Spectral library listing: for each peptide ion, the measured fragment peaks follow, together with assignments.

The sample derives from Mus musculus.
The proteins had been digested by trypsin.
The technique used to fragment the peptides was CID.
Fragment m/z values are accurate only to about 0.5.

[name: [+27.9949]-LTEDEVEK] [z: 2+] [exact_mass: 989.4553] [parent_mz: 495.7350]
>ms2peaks
243.4(2%)
276.3(1%)
354.2(5%) (b3-18)
372.1(4%) (b3)
375.1(2%)
398.1(1%)
416.2(1%)
425.2(5%) (y7(2+))
446.0(7%)
446.9(3%)
450.8(1%)
452.1(2%)
458.4(1%)
462.5(7%)
463.5(5%)
467.3(6%)
470.7(2%)
471.7(19%)
476.5(1%)
477.5(7%)
478.2(5%)
480.2(2%)
482.5(1%)
483.4(1%)
484.5(3%)
486.8(100%) (parent-18(2+))
487.8(2%)
504.2(1%)
525.7(1%)
606.7(1%)
616.3(2%) (b5)
617.4(1%) (b5+i)
619.3(11%) (y5)
620.3(2%) (y5+i)
674.2(2%)
715.3(4%) (b6)
748.4(10%) (y6)
749.4(1%) (y6+i)
844.4(8%) (b7)
845.5(1%) (b7+i)
ID confidence: 90%